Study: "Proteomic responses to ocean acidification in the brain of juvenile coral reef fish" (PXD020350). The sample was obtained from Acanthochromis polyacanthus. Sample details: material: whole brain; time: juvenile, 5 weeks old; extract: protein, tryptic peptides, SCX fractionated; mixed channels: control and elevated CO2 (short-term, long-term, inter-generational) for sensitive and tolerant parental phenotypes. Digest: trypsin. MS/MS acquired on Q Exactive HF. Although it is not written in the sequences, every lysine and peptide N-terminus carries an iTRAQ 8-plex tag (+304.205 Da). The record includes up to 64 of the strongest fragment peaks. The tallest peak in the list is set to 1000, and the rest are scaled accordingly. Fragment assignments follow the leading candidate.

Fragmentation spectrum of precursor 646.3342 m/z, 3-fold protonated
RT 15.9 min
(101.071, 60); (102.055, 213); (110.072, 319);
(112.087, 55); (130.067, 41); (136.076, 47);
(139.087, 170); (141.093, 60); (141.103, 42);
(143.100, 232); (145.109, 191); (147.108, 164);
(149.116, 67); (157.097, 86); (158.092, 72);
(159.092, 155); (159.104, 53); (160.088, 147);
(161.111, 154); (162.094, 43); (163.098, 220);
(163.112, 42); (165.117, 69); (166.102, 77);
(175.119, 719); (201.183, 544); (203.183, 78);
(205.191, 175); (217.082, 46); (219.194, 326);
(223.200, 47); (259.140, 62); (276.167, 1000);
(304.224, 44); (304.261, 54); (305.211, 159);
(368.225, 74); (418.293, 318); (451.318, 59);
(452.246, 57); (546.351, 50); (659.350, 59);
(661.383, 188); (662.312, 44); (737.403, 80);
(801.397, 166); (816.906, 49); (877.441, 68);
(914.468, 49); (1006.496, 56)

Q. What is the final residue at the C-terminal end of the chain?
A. The residue is arginine (R).

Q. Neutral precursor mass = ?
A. Taking the proton mass 1.00728 off the m/z and then multiplying by 3 gives 1935.981 Da.

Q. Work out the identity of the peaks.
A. 101.071 is imm(Q), 102.055 is imm(E), 112.087 is imm(R-NH3), 158.092 is y1-NH3, 175.119 is y1, 259.140 is y2-NH3, 276.167 is y2, 305.211 is intact tag, 418.293 is b1, 546.351 is b2, 661.383 is b3, 662.312 is y5, 801.397 is y6-NH3, 877.441 is b5, 914.468 is y7-NH3, 1006.496 is b6

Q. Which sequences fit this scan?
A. LQDSEELRQEETR
P(correct): 0.99

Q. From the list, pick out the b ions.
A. b1, b2, b3, b5 and b6.

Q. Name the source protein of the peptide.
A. Myosin, heavy chain 10, non-muscle (A0A3Q1G966), residues 1359 to 1371; number of other genes with the same peptide: 3.

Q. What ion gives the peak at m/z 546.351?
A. Assignment for m/z 546.351: b2, i.e. the first 2 residues (LQ), charge 1+.